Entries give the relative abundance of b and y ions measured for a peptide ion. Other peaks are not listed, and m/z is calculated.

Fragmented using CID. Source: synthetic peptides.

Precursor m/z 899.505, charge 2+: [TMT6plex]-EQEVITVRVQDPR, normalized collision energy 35
272.172 24 y2
616.314 1 b3
720.402 3 y12++
763.922 9 b11++
828.466 2 b5
869.495 8 y7
1182.695 1 y10
1184.684 1 b8
1526.838 100 b11

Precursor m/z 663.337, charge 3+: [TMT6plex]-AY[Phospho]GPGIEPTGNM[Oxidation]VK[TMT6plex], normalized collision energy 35
301.207 2 b1
311.693 2 y3++
368.715 2 y4++
376.276 27 y1
397.226 2 y5++
447.749 3 y6++
475.344 14 y2
496.276 100 y7++
544.237 4 b2
560.797 21 y8++
601.258 6 b3
617.339 11 y9++
622.380 16 y3
645.850 26 y10++
694.376 4 y11++
698.311 2 b4
722.887 5 y12++
736.422 29 y4
755.333 9 b5
793.444 12 y5
844.402 2 y13++
868.417 19 b6
894.492 3 y6
991.544 8 y7
997.459 50 b7
1195.560 1 b9
1252.581 1 b10

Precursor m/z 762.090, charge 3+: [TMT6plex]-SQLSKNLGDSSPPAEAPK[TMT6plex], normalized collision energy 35
372.726 1 y5++
376.276 6 y1
421.253 4 y6++
469.779 100 y7++
473.328 36 y2
500.803 2 b7++
513.295 3 y8++
544.366 17 y3
556.811 1 y9++
558.345 1 b3
586.827 3 b9++
630.343 3 b10++
642.835 2 y11++
645.377 2 b4
673.408 19 y4
699.377 4 y12++
722.386 8 b12++
744.445 12 y5
773.472 2 b5
806.431 5 b14++
841.498 22 y6
870.952 18 b15++
887.515 2 b6
906.470 26 b16++
920.504 1 y16++
938.551 35 y7
954.997 2 b17++
1000.599 4 b7
1025.583 3 y8
1112.615 3 y9
1172.647 2 b9
1259.679 3 b10
1346.711 41 b11

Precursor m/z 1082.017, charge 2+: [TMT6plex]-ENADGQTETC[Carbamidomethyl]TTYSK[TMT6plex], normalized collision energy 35
359.213 11 b1
376.276 10 y1
463.308 19 y2
473.256 12 b2
544.293 7 b3
545.276 4 y7++
626.371 14 y3
659.320 100 b4
660.321 20 y9++
716.341 8 b5
727.419 16 y4
810.375 3 y12++
828.466 11 y5
844.400 16 b6
845.893 5 y13++
945.448 5 b7
988.497 19 y6
1074.490 4 b8
1089.545 8 y7
1175.538 5 b9
1218.587 12 y8
1319.635 20 y9
1335.568 3 b10
1436.616 5 b11
1447.694 1 y10
1504.715 84 y11
1619.742 7 y12
1700.727 3 b13
1787.759 8 b14
1804.822 6 y14

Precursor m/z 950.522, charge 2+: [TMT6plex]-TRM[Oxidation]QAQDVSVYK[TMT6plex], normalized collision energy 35
539.339 33 y2
725.440 17 y4
824.508 100 y5
1076.536 50 b7

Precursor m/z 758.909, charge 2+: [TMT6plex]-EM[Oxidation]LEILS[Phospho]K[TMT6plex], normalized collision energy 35
359.213 17 b1
376.276 100 y1
385.225 4 y4++
449.746 3 y5++
506.248 15 b2
543.274 12 y2
579.806 9 y7++
619.332 12 b3
656.358 42 y3
748.375 18 b4
769.442 8 y4
861.459 25 b5
898.485 8 y5
974.543 22 b6
1011.569 8 y6
1141.541 12 b7
1158.604 10 y7

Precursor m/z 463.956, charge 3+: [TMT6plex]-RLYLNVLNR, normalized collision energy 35
175.119 18 y1
193.639 12 b1++
250.181 4 b2++
289.162 14 y2
331.713 9 b3++
386.271 3 b1
388.255 9 b4++
402.246 47 y3
445.276 48 b5++
446.256 17 y7++
494.811 82 b6++
499.355 1 b2
501.314 26 y4
502.798 5 y8++
551.353 66 b7++
608.374 100 b8++
615.357 41 y5
662.419 2 b3
728.441 9 y6
775.503 2 b4
889.546 6 b5
891.505 5 y7
988.614 5 b6
1004.589 2 y8
1101.698 1 b7

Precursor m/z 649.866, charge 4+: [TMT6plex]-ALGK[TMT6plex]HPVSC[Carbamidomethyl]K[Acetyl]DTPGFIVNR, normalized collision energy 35
289.162 3 y2
301.207 2 b1
322.548 2 b5+++
354.899 3 b6+++
388.230 25 y3
401.732 37 y7++
414.291 8 b2
416.932 3 b8+++
450.227 1 y11+++
452.256 8 y8++
470.276 6 b9+++
471.313 2 b3
483.318 38 b5++
501.314 14 y4
512.261 1 y13+++
526.978 16 b10+++
531.845 4 b6++
544.612 2 y14+++
565.320 86 b11+++
581.379 37 b7++
590.298 6 y15+++
594.822 5 y10++
599.003 100 b12+++
624.895 5 b8++
631.354 8 b13+++
674.838 4 y11++
699.384 18 b15+++
704.910 6 b9++
705.404 21 y6
709.384 4 y16+++
718.354 8 y12++
728.391 5 y17+++
737.078 11 b16+++
766.086 2 y18+++
767.888 2 y13++
770.101 3 b17+++
789.963 13 b10++
802.457 61 y7
808.115 10 b18+++
816.414 6 y14++
828.571 2 b4
847.477 22 b11++
898.000 55 b12++
903.505 10 y8
975.038 2 b14++
1018.532 6 y9
1048.572 4 b15++
1188.637 2 y10
1435.700 3 y12

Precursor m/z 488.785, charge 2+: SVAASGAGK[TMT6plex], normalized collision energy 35
187.108 6 b2
258.145 15 b3
281.182 1 y4++
324.698 3 y5++
329.182 17 b4
360.216 11 y6++
376.276 31 y1
395.735 34 y7++
416.214 19 b5
433.297 100 y2
445.269 11 y8++
473.235 30 b6
504.334 34 y3
544.273 29 b7
561.356 46 y4
601.294 14 b8
648.388 39 y5
719.425 14 y6
790.462 5 y7